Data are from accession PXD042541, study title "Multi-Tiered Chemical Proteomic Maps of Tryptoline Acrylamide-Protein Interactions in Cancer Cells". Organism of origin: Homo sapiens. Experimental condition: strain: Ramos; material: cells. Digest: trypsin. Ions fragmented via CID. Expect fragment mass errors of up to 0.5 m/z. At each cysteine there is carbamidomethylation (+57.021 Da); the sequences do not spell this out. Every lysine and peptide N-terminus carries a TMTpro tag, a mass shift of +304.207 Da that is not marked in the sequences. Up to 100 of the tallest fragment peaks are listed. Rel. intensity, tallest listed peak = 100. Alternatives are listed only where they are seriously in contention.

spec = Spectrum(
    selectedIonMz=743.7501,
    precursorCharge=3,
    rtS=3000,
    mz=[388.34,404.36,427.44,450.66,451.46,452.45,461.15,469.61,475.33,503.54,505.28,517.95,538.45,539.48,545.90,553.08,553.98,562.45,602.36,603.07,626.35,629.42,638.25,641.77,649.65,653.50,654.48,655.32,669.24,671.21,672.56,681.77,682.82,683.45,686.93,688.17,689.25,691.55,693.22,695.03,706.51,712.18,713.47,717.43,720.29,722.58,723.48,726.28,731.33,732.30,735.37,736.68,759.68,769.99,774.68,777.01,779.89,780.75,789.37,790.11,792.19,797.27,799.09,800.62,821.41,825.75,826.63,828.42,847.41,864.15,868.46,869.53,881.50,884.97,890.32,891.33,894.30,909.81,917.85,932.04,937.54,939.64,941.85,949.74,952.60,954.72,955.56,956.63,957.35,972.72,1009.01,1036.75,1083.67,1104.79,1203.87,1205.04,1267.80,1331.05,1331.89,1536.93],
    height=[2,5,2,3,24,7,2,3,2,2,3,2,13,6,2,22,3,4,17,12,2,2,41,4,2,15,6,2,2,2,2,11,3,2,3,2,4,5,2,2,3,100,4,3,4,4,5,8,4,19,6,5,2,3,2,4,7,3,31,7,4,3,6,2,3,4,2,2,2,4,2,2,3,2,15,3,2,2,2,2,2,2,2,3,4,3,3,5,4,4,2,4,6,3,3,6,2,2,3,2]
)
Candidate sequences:
* VSASSPSLAVASQSDSK 90%
Chemical formula: C82[13C]14H163N21[15N]4O34
Calculated mass: 2228.2145 Da
Explained intensity: 38%
Cleavages seen: 9 of 16
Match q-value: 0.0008
Protein's organism: Homo sapiens
Neutral mass: 2228.228 Da
What each peak is: [(404.36, "b1"), (451.46, "y1"), (452.45, "y1 iso1"), (538.45, "y2"), (539.48, "y2 iso1"), (553.08, "b9++"), (562.45, "b3"), (602.36, "b10++"), (638.25, "b11++"), (653.50, "y3"), (654.48, "y3 iso1"), (681.77, "b12++"), (789.37, "b14++"), (868.46, "y5"), (890.32, "b16++"), (937.54, "y6-H2O"), (955.56, "y6"), (1104.79, "b9"), (1203.87, "b10")]